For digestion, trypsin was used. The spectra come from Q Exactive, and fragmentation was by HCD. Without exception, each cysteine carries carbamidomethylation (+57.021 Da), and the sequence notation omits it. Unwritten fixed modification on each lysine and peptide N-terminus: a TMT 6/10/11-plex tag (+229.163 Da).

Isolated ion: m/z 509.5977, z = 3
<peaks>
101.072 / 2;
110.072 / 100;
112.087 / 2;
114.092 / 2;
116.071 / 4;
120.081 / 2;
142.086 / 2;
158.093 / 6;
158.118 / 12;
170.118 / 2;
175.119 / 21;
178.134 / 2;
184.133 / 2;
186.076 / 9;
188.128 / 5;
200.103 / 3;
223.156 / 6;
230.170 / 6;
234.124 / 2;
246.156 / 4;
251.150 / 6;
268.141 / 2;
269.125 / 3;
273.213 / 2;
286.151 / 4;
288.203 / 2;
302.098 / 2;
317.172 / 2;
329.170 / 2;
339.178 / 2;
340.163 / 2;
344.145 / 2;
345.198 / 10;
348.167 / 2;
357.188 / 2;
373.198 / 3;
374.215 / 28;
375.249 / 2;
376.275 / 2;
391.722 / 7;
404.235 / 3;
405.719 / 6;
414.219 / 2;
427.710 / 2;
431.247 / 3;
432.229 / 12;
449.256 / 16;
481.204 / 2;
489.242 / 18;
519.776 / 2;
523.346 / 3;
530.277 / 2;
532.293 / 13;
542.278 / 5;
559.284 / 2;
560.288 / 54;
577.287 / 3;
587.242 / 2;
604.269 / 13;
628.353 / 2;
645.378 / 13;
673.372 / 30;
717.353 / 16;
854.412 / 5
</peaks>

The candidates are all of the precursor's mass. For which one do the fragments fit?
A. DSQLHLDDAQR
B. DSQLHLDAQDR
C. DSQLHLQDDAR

Option A. Series b and y, matched ions: 14 for A, 12 for B and 11 for C.

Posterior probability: 99%
Fragment matches:
ion	m/z
y1	175.119
y3	374.215
y4	489.242
y5	604.269
y6	717.353
y7	854.412
y7^2+	427.710
b1	345.198
b2	432.229
b3	560.288
b4	673.372
b5^2+	405.719
b7^2+	519.776
b8^2+	577.287
y1-NH3	158.093
y2-NH3	286.151
y3-NH3	357.188
y5-NH3	587.242
b2-H2O	414.219
b3-H2O	542.278
a2	404.235
a3	532.293
a4	645.378
int(AQ)	200.103
int(LH-CO)	223.156
int(LH)	251.150
int(DDA)	302.098
int(LDD)	344.145
int(HLDD)	481.204
imm(Q)	101.072
imm(H)	110.072
imm(R-NH3)	112.087
cleaved tag	230.170